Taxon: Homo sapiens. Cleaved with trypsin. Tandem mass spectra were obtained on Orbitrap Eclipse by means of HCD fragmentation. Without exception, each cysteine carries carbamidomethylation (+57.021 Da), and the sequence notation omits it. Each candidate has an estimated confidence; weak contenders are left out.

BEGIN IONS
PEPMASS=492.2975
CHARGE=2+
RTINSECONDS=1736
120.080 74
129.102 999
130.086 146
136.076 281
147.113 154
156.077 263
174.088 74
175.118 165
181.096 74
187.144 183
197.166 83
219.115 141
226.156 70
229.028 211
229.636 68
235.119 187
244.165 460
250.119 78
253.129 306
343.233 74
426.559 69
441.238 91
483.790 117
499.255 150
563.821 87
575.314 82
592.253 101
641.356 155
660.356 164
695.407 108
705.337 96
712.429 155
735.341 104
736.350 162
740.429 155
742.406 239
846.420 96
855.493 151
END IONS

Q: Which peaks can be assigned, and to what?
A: y1 at 147.113; y2 at 244.165; y3 at 343.233; y7 at 742.406; y8 at 855.493; b6 at 641.356; b7 at 740.429; y1-H2O at 129.102; y1-NH3 at 130.086; y2-H2O at 226.156; a7 at 712.429; p-NH3(2+) at 483.790

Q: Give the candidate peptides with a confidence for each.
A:
  KIGNVEVPK - 99%

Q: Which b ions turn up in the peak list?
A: b6 and b7.

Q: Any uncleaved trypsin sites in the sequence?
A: 1, on the C-terminal side of K1.

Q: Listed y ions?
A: y1, y2, y3, y7 and y8.

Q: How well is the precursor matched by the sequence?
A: The theoretical value, m/z 492.2978, yields a relative error of -0.7 ppm.